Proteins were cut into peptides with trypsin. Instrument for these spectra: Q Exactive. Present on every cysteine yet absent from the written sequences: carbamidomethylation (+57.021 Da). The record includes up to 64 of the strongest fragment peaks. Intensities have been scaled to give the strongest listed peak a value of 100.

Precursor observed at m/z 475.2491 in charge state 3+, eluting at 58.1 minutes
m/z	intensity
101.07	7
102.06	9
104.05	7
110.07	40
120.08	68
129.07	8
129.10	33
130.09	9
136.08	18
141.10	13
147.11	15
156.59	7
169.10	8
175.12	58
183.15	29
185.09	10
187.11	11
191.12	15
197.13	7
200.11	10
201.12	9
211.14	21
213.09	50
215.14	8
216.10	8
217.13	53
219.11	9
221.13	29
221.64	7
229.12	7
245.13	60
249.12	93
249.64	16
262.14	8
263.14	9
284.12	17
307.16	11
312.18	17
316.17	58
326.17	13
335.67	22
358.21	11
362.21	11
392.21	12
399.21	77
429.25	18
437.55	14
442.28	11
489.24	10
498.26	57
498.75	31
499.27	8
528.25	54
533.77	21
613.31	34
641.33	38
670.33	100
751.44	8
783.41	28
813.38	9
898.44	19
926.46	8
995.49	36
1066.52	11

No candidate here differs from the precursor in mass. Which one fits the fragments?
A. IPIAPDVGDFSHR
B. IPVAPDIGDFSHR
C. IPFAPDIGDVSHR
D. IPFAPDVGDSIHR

C - IPFAPDIGDVSHR. Count of matched b and y ions: 6 for A, 6 for B, 21 for C and 14 for D.

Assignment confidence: 99%
Explained peaks:
- y(6), 670.33
- y(3), 399.21
- imm F, 120.08
- int PF, 245.13
- y(1), 175.12
- int PFA, 316.17
- int PFAPD, 528.25
- int PF-CO, 217.13
- int PD, 213.09
- imm H, 110.07
- b(6), 641.33
- y(9), 995.49
- y(5), 613.31
- a(2), 183.15
- y(7), 783.41
- y(6)++, 335.67
- b(2), 211.14
- y(10)++, 533.77
- y(8), 898.44
- b(4), 429.25
- int APD, 284.12
- y(2), 312.18
- y(4)++, 249.64
- int FA-CO, 191.12
- y(12)+++, 437.55
- int AP-CO, 141.10
- int PDI, 326.17
- y(7)++, 392.21
- y(5)++, 307.16
- int VS, 187.11
- y(10), 1066.52
- b(3), 358.21
- y(3)++, 200.11
- int PD-CO, 185.09
- y(9)-H2O++, 489.24
- int DI-CO, 201.12
- int FA, 219.11
- int AP, 169.10
- b(9), 926.46
- y(2)++, 156.59
- int DI, 229.12